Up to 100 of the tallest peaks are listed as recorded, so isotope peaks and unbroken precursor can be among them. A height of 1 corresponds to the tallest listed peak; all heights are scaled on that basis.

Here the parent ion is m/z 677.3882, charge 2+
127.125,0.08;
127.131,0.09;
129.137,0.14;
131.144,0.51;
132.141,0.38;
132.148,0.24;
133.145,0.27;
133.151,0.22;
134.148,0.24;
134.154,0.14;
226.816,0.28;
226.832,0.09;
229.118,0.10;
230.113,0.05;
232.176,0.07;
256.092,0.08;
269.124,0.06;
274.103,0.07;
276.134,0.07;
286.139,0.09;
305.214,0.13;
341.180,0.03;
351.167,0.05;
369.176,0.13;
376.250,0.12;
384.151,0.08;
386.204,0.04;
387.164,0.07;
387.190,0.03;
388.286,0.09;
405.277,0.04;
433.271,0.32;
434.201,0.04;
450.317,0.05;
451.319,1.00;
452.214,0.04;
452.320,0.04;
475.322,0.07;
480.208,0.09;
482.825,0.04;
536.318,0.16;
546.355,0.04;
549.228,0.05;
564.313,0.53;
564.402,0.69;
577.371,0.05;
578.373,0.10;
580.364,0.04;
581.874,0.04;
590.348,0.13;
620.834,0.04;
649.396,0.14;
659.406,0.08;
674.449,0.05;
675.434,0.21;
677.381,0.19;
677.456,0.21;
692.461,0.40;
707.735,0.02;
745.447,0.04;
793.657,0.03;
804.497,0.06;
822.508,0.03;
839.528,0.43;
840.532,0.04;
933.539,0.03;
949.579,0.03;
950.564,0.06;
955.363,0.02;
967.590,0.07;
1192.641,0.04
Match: LDGTQFQLK[TMTpro]
Assignment confidence: 99%
Modified residues: a TMTpro tag on K9; Molecular formula: C55[13C]7H101N13[15N]2O18; Calculated mass: 1352.7625 Da; Matched intensity: 63%; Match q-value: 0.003
Peaks accounted for: 127.125 -> tag reporter | 127.131 -> tag reporter | 129.137 -> tag reporter | 131.144 -> tag reporter | 132.141 -> tag reporter | 132.148 -> tag reporter | 133.145 -> tag reporter | 133.151 -> tag reporter | 134.148 -> tag reporter | 134.154 -> tag reporter | 229.118 -> b2 | 230.113 -> internal-TQ | 256.092 -> internal-DGT-H2O | 274.103 -> internal-DGT | 276.134 -> internal-QF | 286.139 -> b3 | 305.214 -> tag ion | 369.176 -> b4-H2O | 387.190 -> b4 | 434.201 -> internal-GTQF | 451.319 -> y1 | 452.320 -> y1 M+1 | 564.402 -> y2 | 674.449 -> y3-H2O | 675.434 -> y3-NH3 | 692.461 -> y3 | 822.508 -> y4-NH3 | 839.528 -> y4 | 840.532 -> y4 M+1 | 950.564 -> y5-NH3 | 967.590 -> y5

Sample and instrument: The proteins had been digested by trypsin. Note that the instrument was Orbitrap Fusion Lumos.